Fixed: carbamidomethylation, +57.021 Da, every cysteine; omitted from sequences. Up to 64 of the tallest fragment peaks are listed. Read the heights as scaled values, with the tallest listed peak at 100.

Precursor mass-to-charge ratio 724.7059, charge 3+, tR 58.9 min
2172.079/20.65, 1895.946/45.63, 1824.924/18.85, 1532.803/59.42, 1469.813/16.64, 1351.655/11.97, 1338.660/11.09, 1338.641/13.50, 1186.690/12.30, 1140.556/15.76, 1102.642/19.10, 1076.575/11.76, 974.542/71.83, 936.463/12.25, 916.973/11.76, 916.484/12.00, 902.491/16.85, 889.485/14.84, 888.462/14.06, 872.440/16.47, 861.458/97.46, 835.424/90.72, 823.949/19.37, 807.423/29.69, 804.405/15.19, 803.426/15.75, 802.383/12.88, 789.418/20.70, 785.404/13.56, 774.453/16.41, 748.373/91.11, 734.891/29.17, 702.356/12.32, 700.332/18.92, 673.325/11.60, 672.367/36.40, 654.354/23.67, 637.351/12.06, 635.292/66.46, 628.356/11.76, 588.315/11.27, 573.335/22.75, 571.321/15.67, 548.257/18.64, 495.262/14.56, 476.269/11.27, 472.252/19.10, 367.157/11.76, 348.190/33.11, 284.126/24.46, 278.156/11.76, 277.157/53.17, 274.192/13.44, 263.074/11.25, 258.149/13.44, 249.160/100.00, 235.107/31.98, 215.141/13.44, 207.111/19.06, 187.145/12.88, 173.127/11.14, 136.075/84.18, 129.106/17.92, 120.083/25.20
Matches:
#1 LYAYEPADM[Oxidation]KLLLSNMQR (highly likely, 90%)
Modifications: oxidation on M9
Monoisotopic mass: 2171.0755 Da
Precursor error: +9.4 ppm
Cleavages seen: 9 of 17
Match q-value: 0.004
Neutral mass: 2171.096 Da
Order not shown by the fragments: L1-Y2, Y4-E5, P6-M9, N15-R18
Peak labels:
* 136.075 = immonium Y
* 207.111 = int YA-28
* 235.107 = int YA
* 249.160 = a2
* 277.157 = b2
* 284.126 = int PAD
* 348.190 = b3
* 548.257 = y4
* 635.292 = y5
* 748.373 = y6
* 804.405 = b14-17(2+)
* 861.458 = y7
* 974.542 = y8
* 1102.642 = y9
* 1532.803 = y13
* 1824.924 = y15
* 1895.946 = y16
* 2172.079 = precursor

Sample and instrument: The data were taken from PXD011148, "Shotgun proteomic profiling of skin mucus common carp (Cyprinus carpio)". Origin (species): Cyprinus carpio. Experimental condition: material: skin mucus; treatment: non-exposed control; group: non-exposed control. Enzymatic digestion was performed using trypsin. For these measurements the instrument was TripleTOF 5600.